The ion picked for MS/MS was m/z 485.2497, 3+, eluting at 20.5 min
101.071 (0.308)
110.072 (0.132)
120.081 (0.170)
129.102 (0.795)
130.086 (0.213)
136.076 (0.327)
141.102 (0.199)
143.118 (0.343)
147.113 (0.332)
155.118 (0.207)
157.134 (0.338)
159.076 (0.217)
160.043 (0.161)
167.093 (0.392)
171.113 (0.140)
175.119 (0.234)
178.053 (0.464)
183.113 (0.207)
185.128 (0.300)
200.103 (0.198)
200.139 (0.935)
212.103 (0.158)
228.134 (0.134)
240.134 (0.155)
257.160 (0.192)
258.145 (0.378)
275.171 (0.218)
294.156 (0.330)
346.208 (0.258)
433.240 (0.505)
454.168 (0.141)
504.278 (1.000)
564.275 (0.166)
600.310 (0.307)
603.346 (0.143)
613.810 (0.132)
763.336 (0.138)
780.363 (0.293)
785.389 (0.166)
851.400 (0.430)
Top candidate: NIVH(cam)GSDAVASAQK, 65%; alternatively NIVHGSD(cam)AVASAQK, 5%
Same sequence; the site is what is uncertain.
Peak identities (first sequence):
101.071: imm. Q
110.072: imm. H
129.102: y1-H2O
130.086: y1-NH3
143.118: internal AV-CO
147.113: y1
159.076: internal AS
171.113: internal AV
200.103: internal AQ
200.139: a2
228.134: b2
257.160: y2-H2O
258.145: y2-NH3
275.171: y2
294.156: internal VH(cam)
346.208: y3
433.240: y4
454.168: internal H(cam)GSD
504.278: y5
564.275: y11^2
603.346: y6
613.810: y12^2
763.336: b7-NH3
780.363: b7
851.400: b8

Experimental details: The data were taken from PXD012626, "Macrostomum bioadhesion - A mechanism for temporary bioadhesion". The origin of the sample is Macrostomum lignano. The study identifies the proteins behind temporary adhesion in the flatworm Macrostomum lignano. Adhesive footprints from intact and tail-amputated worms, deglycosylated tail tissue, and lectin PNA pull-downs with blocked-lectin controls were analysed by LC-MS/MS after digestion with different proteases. Conditions of this sample: strain: DV1; material: adhesive footprints. The proteins underwent trypsin digestion. Mass spectrometer: Q Exactive. Fragmentation method: HCD.